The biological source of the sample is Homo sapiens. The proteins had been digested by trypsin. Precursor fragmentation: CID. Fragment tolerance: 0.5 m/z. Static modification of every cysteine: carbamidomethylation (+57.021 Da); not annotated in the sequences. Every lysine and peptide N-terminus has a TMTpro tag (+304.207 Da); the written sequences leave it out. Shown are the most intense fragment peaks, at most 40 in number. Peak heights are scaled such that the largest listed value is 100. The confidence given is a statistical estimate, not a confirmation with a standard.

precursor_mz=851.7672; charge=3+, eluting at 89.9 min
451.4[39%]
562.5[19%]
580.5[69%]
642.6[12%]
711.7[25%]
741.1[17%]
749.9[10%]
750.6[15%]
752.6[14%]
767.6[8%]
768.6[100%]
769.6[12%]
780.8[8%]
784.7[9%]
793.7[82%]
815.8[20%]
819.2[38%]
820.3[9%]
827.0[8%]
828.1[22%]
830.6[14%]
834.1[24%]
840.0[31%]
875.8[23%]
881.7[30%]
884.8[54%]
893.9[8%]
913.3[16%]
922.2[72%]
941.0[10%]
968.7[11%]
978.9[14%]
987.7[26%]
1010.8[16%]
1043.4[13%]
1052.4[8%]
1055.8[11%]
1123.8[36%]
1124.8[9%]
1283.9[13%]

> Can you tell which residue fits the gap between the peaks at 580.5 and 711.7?
Here the gap is 131.2, a match for methionine (M) with its residue mass of 131.0.

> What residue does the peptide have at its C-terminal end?
Lysine, symbol K.

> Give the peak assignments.
451.4 (y1 +K) | 580.5 (y2 +E) | 711.7 (y3 +M) | 768.6 (y4 +G) | 881.7 (y5 +L) | 968.7 (y6 +S) | 1055.8 (y7 +S) | 752.6 (b5) | 1010.8 (b7 +EE) | 1123.8 (b8 +L) | 1283.9 (b9 +C) | 642.6 (b9²⁺) | 749.9 (b11²⁺ +TN) | 793.7 (b12²⁺ +S) | 893.9 (b14²⁺ +SL) | 922.2 (b15²⁺ +G) | 987.7 (b16²⁺ +M) | 1052.4 (b17²⁺ +E) | 741.1 (b11-H2O²⁺) | 784.7 (b12-H2O²⁺) | 884.8 (b14-H2O²⁺) | 913.3 (b15-H2O²⁺) | 978.9 (b16-H2O²⁺) | 1043.4 (b17-H2O²⁺) | 562.5 (y2-H2O or b8²⁺) | 828.1 (b13-H2O²⁺ or y12-H2O²⁺) | 769.6 (y4 isotope) | 1124.8 (b8 isotope)

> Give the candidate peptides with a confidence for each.
GFGSVEELCTNSSLGMEK (99%)